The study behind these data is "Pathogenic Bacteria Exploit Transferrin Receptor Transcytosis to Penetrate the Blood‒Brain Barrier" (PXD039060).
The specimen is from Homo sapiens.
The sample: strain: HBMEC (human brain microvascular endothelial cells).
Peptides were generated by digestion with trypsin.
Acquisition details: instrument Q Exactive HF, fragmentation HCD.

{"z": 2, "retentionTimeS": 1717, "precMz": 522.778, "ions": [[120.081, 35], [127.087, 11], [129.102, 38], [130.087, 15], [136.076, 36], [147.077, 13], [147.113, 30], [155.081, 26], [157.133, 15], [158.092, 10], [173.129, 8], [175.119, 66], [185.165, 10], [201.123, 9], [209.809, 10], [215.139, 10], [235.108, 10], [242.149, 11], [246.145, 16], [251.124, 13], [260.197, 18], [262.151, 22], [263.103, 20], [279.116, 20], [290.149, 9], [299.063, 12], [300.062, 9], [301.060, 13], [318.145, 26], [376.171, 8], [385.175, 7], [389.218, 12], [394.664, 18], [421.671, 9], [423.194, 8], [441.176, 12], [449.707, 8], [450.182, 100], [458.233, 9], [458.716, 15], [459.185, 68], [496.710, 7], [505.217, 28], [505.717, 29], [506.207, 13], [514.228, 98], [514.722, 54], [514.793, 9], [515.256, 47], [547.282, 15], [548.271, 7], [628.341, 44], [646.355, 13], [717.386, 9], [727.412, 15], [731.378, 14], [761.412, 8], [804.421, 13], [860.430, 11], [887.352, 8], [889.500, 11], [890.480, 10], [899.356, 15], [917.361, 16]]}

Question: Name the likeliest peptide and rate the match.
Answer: GPYVLGPADR
Reliability: 99%
Competing matches: none

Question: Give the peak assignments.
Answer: 127.087 is a2+; 136.076 is immonium Y; 155.081 is b2+; 158.092 is y1-NH3+; 175.119 is y1+; 290.149 is y2+; 318.145 is b3+; 458.233 is y4+; 515.256 is y5+; 628.341 is y6+; 727.412 is y7+; 890.480 is y8+

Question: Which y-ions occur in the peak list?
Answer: y1, y2, y4, y5, y6, y7 and y8.

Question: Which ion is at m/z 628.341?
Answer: m/z 628.341 = y6+; the last 6 residues (LGPADR), charge 1+.

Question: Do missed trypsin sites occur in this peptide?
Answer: None present.

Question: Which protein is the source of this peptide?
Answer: 1-phosphatidylinositol 4,5-bisphosphate phosphodiesterase beta-3 (PLCB3, Q01970), residues 546 to 555.